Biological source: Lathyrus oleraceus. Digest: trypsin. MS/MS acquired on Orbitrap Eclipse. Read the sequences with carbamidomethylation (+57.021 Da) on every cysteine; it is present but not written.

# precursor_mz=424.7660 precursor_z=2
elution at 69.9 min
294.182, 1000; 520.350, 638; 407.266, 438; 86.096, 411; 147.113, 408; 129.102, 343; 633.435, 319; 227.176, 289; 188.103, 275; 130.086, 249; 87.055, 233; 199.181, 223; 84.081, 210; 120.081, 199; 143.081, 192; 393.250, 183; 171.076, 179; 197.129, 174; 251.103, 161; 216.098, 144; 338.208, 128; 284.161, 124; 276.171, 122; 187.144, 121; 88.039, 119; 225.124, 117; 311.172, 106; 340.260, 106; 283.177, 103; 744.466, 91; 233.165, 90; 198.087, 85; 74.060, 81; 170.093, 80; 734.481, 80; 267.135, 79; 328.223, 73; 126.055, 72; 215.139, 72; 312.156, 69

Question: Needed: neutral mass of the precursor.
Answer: A neutral mass of 847.517 Da follows from (m/z − 1.00728) × 2.

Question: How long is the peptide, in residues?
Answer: 7 residues long.

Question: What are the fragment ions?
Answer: [(294.182, "y2"), (520.350, "y4"), (407.266, "y3"), (86.096, "imm. L/I"), (147.113, "y1"), (129.102, "y1-H2O"), (633.435, "y5"), (227.176, "int LL"), (188.103, "a2"), (130.086, "y1-NH3"), (87.055, "a1"), (199.181, "int LL-CO"), (84.081, "imm. K-NH3"), (120.081, "imm. F"), (197.129, "int TL-H2O"), (216.098, "b2"), (276.171, "y2-H2O"), (187.144, "int TL-CO"), (311.172, "b3-H2O"), (340.260, "int LLI"), (198.087, "b2-H2O"), (74.060, "imm. T"), (734.481, "y6"), (328.223, "int TLL"), (215.139, "int TL"), (312.156, "b3-NH3")]

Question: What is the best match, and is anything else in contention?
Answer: NTLLIFK - 0.99

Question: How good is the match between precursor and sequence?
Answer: The m/z should be 424.7656 in theory, so the error is +0.8 ppm.

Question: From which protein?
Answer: Inner membrane protein PPF-1, chloroplastic (PPF-1, Q9FY06, Pisum sativum), residues 289 to 295; the same sequence is also encoded elsewhere (other genes: 1).

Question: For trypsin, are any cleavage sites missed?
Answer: Zero.

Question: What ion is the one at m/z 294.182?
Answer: Peak at m/z 294.182, assigned y2: the last 2 residues (FK), charge 1+.